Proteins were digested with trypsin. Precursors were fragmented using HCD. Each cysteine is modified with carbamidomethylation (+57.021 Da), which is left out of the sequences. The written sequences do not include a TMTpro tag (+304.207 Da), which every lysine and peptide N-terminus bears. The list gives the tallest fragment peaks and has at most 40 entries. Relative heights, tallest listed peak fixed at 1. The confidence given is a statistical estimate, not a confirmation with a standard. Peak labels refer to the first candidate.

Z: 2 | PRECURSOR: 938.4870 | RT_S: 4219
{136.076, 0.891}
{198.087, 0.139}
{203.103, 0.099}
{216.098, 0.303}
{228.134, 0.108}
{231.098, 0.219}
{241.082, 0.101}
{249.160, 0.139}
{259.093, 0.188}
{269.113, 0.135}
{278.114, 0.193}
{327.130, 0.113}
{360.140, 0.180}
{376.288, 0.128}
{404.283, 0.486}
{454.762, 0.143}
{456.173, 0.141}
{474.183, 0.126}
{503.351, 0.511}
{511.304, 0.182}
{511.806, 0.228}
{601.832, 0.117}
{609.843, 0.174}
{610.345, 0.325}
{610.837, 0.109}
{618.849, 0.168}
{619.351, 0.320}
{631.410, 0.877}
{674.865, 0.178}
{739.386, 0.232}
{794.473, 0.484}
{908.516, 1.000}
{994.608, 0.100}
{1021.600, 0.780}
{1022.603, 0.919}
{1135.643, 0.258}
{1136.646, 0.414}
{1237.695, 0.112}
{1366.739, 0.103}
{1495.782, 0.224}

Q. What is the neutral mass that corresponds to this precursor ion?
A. From (m/z − 1.00728) × 2 we get 1874.959 Da.

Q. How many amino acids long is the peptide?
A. It contains 13 residues.

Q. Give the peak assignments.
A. 269.113 is y2 | 404.283 is b1 | 503.351 is b2 | 631.410 is b3 | 794.473 is b4 | 908.516 is b5 | 1021.600 is b6 | 1135.643 is b7 | 376.288 is a1 | 198.087 is int. NT-H2O | 203.103 is int. TE-CO | 216.098 is int. NT | 228.134 is int. VQ | 231.098 is int. TE | 241.082 is int. EE-H2O | 259.093 is int. EE | 278.114 is int. YN | 360.140 is int. TEE | 474.183 is int. NTEE | 136.076 is imm(Y) | 1022.603 is b6 M+1

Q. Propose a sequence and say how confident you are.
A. VVQYNINTEELYS
Posterior probability: 99%

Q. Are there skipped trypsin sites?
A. Count: 0.

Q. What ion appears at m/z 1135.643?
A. At m/z 1135.643 the ion is b7, which denotes the first 7 residues (VVQYNIN), charge 1+.

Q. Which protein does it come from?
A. Actin-related protein 10 (Actr10, Q9QZB7), residues 54 to 66.